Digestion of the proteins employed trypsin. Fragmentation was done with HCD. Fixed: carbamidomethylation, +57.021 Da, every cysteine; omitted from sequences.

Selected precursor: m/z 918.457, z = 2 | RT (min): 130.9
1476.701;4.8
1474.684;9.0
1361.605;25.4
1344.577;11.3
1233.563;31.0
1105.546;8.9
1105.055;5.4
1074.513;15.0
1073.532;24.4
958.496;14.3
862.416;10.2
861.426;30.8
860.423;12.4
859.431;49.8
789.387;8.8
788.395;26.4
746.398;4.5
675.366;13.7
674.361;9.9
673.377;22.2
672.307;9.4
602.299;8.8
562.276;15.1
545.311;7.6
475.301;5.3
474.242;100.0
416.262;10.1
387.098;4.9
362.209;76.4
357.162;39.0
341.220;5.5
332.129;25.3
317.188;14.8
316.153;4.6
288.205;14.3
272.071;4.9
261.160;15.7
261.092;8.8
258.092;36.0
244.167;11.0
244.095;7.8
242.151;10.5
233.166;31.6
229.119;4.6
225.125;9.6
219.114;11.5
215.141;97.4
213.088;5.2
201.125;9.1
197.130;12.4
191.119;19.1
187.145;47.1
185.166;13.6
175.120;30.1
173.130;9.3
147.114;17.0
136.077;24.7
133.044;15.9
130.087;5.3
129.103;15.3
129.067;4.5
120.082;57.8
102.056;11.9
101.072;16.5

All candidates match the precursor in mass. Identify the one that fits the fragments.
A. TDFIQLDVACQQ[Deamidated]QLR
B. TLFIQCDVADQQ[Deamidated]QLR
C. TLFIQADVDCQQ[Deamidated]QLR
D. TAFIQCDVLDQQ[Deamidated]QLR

Result: B, TLFIQCDVADQQ[Deamidated]QLR.

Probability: 85%
Close rivals: TLFIQCDVADQQQ[Deamidated]LR [10%]; TLFIQCDVADQ[Deamidated]QQLR [5%]
Interpreted peaks (first sequence):
101.072 → immonium Q
120.082 → immonium F
133.044 → immonium C(cam)
175.120 → y1
187.145 → a2
197.130 → b2-H2O
215.141 → b2
233.166 → LF-CO internal
242.151 → IQ internal
244.095 → DQ internal
261.160 → LF internal
288.205 → y2
362.209 → b3
416.262 → y3
475.301 → b4
545.311 → y4
672.307 → y11-H2O²⁺
673.377 → y5
788.395 → y6
859.431 → y7
958.496 → y8
1073.532 → y9
1233.563 → y10
1344.577 → y11-NH3
1361.605 → y11
1474.684 → y12